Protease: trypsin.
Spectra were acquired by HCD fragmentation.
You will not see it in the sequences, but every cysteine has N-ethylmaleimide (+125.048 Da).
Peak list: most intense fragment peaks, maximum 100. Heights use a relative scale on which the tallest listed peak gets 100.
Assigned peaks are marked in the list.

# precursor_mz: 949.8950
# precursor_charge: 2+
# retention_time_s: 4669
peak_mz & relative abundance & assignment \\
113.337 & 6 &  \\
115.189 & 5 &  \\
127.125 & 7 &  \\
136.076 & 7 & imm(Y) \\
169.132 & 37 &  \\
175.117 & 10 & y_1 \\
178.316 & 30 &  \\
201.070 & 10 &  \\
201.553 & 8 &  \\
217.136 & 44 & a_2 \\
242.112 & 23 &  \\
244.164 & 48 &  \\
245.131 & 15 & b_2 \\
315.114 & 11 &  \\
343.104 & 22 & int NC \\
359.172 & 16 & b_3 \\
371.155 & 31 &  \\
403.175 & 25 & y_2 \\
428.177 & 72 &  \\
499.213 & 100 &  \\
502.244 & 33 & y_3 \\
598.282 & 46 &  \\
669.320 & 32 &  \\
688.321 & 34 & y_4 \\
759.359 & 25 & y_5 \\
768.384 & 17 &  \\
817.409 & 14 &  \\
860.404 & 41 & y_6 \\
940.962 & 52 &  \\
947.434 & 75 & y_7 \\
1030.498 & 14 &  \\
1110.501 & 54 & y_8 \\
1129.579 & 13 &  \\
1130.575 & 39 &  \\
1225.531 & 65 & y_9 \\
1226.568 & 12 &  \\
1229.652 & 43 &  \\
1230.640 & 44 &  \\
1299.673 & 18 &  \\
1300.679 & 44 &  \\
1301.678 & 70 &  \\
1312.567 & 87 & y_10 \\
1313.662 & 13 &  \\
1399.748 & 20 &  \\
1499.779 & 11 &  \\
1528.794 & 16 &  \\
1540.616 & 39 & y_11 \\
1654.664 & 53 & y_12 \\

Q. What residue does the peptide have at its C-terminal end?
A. Arginine, written R.

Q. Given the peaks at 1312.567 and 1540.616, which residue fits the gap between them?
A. gap=228.049; residue=cysteine (C) with N-ethylmaleimide; residue mass=228.057

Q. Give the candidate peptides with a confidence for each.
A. {"LMNCSDYSTAWVCR": "confident, 99%"}

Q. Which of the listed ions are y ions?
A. y1, y2, y3, y4, y5, y6, y7, y8, y9, y10, y11 and y12.

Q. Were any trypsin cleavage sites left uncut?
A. None.

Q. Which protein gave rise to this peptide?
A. DNA-directed RNA polymerase subunit beta (Rt10032_c01g0016, A0A511K6M5, Rhodotorula toruloides), residues 1109 to 1122 (other genes whose proteins hold it: 2).